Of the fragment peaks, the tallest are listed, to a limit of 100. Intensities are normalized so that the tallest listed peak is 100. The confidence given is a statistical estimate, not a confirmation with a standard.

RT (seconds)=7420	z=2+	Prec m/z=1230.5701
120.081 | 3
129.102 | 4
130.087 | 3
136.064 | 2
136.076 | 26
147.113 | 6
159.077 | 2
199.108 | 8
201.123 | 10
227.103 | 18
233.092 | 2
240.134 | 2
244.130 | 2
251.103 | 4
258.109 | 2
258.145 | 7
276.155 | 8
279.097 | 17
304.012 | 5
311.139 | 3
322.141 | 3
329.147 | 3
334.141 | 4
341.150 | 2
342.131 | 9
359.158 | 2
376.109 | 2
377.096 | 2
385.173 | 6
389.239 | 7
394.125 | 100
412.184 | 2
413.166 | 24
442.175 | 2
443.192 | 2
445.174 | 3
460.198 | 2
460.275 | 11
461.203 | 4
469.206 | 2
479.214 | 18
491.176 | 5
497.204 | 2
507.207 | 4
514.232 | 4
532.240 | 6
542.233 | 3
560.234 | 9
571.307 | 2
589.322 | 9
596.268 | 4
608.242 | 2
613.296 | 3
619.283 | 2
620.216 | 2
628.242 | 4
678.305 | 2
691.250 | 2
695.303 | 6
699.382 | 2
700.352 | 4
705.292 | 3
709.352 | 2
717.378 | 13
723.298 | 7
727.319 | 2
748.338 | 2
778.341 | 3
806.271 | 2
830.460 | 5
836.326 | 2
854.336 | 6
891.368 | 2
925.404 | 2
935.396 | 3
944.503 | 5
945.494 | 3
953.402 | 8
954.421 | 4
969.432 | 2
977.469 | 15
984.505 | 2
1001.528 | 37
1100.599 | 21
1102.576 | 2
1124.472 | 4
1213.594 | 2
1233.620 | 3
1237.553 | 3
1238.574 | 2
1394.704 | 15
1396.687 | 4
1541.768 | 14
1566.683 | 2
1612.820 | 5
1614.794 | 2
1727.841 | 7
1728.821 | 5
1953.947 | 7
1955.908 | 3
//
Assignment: YDDIPEN(deam)AFYMVGNIQEALEK
Assignment confidence: secure
Error: +2.2 ppm | Bond coverage: 17 of 20 | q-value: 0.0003 | Protein's organism: Helicobacter cinaedi | Measured neutral mass: 2459.126 Da
Matched peaks: 120.081: imm F | 129.102: y1-H2O | 130.087: y1-NH3 | 136.076: imm Y | 147.113: y1 | 199.108: int(PE-CO) | 227.103: int(PE) | 251.103: a2 | 258.109: int(QE) | 258.145: y2-H2O | 276.155: y2 | 279.097: b2 | 311.139: int(FY) | 329.147: int(QEA) | 334.141: int(N(deam)AF) | 342.131: int(PEN(deam)) | 376.109: b3-H2O | 389.239: y3 | 394.125: b3 | 413.166: int(PEN(deam)A) | 460.275: y4 | 479.214: a4 | 497.204: int(N(deam)AFY) | 507.207: b4 | 560.234: int(PEN(deam)AF) | 571.307: y5-H2O | 589.322: y5 | 700.352: y6-NH3 | 717.378: y6 | 723.298: int(PEN(deam)AFY) | 830.460: y7 | 944.503: y8 | 977.469: y17++ | 984.505: y9-NH3 | 1001.528: y9 | 1100.599: y10 | 1394.704: y12 | 1541.768: y13 | 1612.820: y14 | 1727.841: y15 | 1953.947: y17

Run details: Sample organism: Helicobacter cinaedi CCUG 18818 = ATCC BAA-847. Recorded for this sample: strain: ATCC BAA-847. Digestion protease: trypsin. Tandem mass spectra were obtained on Q Exactive HF.